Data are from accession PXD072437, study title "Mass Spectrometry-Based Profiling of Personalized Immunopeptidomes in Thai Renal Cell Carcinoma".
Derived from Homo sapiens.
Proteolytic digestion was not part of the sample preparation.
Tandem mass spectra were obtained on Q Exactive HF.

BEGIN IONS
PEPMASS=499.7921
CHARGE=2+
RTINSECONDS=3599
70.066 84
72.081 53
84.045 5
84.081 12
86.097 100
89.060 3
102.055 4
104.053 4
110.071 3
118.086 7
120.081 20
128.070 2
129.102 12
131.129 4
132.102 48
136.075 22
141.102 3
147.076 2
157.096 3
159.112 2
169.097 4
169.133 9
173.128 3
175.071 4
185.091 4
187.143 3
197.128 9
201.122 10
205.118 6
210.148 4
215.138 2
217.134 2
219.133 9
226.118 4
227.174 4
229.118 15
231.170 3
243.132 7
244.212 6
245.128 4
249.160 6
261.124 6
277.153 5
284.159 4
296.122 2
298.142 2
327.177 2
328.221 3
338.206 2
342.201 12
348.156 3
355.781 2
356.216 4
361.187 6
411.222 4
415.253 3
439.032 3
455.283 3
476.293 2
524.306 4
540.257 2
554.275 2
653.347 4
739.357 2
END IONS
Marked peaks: y1 at 132.102; y2 at 231.170; y3 at 328.221; y4 at 415.253; b2 at 229.118; b3 at 342.201; b4 at 455.283; b6-H2O at 653.347; a2 at 201.122; internal-SP-CO at 157.096; internal-PV-CO at 169.133; internal-SP at 185.091; internal-PV at 197.128; internal-EL-CO at 215.138; internal-LL at 227.174; internal-EL at 243.132; internal-SPV at 284.159; internal-ELL-H2O at 338.206; internal-ELL at 356.216; imm. P at 70.066; imm. V at 72.081; imm. E-H2O at 84.045; imm. L/I at 86.097; imm. E at 102.055
Matches:
  VELLESPVL (confidence 0.99)
Monoisotopic mass: 997.5696 Da | Matched intensity: 66% | Cleavages seen: 7 of 8 | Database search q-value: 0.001 | Protein: Mannan-binding lectin serine protease 1 (MASP1, P48740) | Organism: Homo sapiens | Residues whose order the peaks leave open: V1-E2